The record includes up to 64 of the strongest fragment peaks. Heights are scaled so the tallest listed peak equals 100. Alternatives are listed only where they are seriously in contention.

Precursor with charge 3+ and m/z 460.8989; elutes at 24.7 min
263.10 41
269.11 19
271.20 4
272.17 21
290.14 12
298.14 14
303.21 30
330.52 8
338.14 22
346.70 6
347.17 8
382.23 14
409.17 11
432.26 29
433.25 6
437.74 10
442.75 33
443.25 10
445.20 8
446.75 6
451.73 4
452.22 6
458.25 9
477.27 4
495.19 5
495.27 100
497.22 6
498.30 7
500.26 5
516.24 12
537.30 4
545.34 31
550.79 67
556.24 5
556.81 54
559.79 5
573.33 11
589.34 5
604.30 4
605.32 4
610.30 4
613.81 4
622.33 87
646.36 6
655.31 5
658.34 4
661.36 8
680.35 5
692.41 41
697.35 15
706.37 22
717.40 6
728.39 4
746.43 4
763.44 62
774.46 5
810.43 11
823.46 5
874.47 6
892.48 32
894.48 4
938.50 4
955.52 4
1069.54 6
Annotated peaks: 303.21 = y2; 432.26 = y3; 545.34 = y4; 692.41 = y5; 346.70 = y5++; 763.44 = y6; 382.23 = y6++; 892.48 = y7; 446.75 = y7++; 495.27 = y8++; 330.52 = y8+++; 559.79 = y9++; 263.10 = b2; 437.74 = y7-H2O++; 550.79 = y9-H2O++; 298.14 = int PEA; 445.20 = int PEAF
Ranking:
#1 DFEPEAFIEKR 0.99
Modified residues: none | Chemical formula: C63H93N15O20 | Theoretical neutral mass: 1379.6721 Da | Precursor error: +2.0 ppm | Matched intensity: 50% | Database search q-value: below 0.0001 | Residues the ladder does not order: D1-F2, K10-R11

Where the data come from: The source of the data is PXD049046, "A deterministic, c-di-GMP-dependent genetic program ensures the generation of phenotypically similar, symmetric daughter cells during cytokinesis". Species sampled: Myxococcus xanthus. Peptides were generated by digestion with trypsin. These are HCD spectra acquired on Orbitrap Exploris 480.